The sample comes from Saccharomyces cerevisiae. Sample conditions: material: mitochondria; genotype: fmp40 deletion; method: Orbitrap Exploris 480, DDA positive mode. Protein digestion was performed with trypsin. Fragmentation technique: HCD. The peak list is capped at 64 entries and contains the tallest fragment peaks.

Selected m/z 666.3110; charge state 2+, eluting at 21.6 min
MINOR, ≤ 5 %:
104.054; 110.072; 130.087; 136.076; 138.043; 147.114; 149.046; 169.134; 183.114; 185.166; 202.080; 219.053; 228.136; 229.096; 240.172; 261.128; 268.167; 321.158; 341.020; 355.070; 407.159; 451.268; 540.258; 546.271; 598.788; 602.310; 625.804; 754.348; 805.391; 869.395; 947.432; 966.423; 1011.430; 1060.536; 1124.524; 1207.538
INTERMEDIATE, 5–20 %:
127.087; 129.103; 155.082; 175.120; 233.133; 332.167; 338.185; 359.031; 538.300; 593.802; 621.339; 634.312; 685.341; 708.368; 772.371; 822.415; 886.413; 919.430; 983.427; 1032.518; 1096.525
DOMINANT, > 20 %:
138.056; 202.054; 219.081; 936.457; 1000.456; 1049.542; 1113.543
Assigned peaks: 104.054 imm(M); 136.076 imm(Y); 155.082 b2-CH4SO; 175.120 y1; 219.081 b2; 268.167 b3-CH4SO; 321.158 y2-NH3; 332.167 b3; 338.185 y2; 451.268 y3; 538.300 y4; 621.339 y5-CH4SO; 634.312 p-CH4SO^2+; 685.341 y5; 708.368 y6-CH4SO; 772.371 y6; 822.415 y7-CH4SO; 869.395 y7-NH3; 886.413 y7; 936.457 y8-CH4SO; 983.427 y8-NH3; 1000.456 y8; 1049.542 y9-CH4SO; 1096.525 y9-NH3; 1113.543 y9
Proposed sequence: AM(ox)LNNSM(ox)SLYR
Assignment confidence: firm, 99%
Monoisotopic mass: 1330.6010 Da
Precursor error: +4.9 ppm
Explained intensity: 59%
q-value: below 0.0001
Protein match: Succinate dehydrogenase [ubiquinone] iron-sulfur subunit, mitochondrial (SDH2, P21801)
Protein positions: 225-235
Measured neutral mass: 1330.607 Da
Order not shown by the fragments: A1-M2